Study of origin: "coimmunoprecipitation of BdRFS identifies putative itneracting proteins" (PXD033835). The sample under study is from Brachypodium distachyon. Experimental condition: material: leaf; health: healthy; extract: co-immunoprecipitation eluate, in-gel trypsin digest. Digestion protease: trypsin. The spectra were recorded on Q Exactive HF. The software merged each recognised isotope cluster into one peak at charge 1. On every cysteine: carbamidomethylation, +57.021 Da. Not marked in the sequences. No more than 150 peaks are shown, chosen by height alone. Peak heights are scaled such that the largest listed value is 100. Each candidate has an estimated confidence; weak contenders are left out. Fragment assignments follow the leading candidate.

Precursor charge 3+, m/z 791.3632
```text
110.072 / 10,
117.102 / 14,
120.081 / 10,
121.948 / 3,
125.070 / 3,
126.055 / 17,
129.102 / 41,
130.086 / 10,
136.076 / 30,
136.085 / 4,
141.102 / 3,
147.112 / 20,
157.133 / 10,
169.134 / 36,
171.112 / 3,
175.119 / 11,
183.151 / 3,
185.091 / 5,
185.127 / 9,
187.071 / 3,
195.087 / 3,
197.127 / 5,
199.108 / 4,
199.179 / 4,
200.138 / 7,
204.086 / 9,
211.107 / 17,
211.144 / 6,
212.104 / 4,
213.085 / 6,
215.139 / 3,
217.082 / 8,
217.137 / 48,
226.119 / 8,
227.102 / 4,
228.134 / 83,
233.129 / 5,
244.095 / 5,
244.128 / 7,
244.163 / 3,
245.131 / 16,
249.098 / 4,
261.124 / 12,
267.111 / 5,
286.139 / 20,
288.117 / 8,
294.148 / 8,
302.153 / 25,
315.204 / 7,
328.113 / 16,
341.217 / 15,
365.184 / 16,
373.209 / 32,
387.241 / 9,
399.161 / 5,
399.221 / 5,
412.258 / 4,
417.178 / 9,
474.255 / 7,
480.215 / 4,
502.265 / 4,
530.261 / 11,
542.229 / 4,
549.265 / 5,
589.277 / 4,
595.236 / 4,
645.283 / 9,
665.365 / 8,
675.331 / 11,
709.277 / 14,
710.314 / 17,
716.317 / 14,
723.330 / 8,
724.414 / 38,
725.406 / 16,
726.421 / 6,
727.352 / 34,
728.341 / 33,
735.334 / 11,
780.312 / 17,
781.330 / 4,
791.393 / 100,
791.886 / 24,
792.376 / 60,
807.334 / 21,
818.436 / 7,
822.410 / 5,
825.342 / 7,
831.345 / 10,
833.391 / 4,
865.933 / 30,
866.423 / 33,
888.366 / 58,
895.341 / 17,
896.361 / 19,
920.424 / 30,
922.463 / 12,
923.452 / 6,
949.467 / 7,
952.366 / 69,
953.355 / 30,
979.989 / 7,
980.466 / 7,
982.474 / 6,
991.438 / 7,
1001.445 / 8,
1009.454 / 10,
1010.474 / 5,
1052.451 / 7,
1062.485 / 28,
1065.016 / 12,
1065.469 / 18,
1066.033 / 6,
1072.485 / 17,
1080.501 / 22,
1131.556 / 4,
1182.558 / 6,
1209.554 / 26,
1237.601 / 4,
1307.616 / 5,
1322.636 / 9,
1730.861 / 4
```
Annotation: {"228.134": "b2", "952.366": "y9", "888.366": "y9-CH4SO", "129.102": "y1-H2O", "136.076": "immonium Y", "147.112": "y1", "286.139": "LGD internal", "1065.469": "y10", "895.341": "y8", "211.107": "b2-NH3", "780.312": "y7", "1072.485": "y11-CH4SO", "365.184": "y3", "341.217": "b3", "716.317": "y7-CH4SO", "709.277": "y6", "130.086": "y1-NH3", "831.345": "y8-CH4SO", "645.283": "y6-CH4SO", "294.148": "y2", "1001.445": "y10-CH4SO", "288.117": "SEA internal", "949.467": "b8", "818.436": "b7", "200.138": "a2", "1307.616": "b12", "412.258": "b4", "595.236": "y5", "480.215": "y4"}
Proposed sequence: VQLADKYMSEAALGDANS(+27.99)DAM(+15.99)K 0.85
Matched intensity: 32%
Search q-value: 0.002
Protein: Ribulose bisphosphate carboxylase/oxygenase activase, chloroplastic (LOC100836073, I1IJ15)
Position in protein: 401-422
Taxon: Brachypodium distachyon
Precursor neutral mass: 2371.068 Da
Order not shown by the fragments: V1-Q2, D5-Y7, S9-A12